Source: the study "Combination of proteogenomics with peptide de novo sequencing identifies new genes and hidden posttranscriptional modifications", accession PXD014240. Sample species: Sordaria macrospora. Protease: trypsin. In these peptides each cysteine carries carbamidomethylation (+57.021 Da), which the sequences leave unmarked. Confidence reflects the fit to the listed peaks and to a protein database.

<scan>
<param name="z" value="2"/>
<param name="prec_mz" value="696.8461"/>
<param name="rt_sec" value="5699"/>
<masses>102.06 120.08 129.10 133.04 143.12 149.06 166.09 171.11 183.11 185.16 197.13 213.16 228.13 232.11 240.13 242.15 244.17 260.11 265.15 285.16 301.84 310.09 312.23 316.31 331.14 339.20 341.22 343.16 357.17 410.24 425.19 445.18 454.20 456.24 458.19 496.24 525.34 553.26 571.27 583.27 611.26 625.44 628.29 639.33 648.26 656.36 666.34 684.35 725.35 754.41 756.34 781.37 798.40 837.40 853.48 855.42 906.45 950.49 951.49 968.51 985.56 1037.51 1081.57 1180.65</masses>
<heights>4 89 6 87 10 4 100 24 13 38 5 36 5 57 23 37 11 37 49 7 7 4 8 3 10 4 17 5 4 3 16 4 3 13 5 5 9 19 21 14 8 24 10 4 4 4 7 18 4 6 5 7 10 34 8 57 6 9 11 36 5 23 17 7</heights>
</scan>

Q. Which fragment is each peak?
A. y1+ +F (166.09) | y2+ +V (265.15) | y3+ +C (425.19) | b2+ +LG (171.11) | b3+ +A (242.15) | b4+ +V (341.22) | b5+ +D (456.24) | b6+ +D (571.27) | b7+ +L (684.35) | b8+ +N (798.40) | b9+ +G (855.42) | b10+ +L (968.51) | b6-H2O+ (553.26) | b7-H2O+ (666.34) | b8-NH3+ (781.37) | b10-H2O+ (950.49) | a2+ (143.12) | a7+ (656.36) | int LN (228.13) | int CV-CO (232.11) | int CV (260.11) | int LNG (285.16) | int GLC (331.14) | int DLN (343.16) | int DDLN (458.19) | Imm-F (120.08) | Imm-C(cam) (133.04)

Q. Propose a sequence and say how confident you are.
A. LGAVDDLNGLCVF, probability 0.99

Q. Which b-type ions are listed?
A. b2, b3, b4, b5, b6, b7, b8, b9 and b10.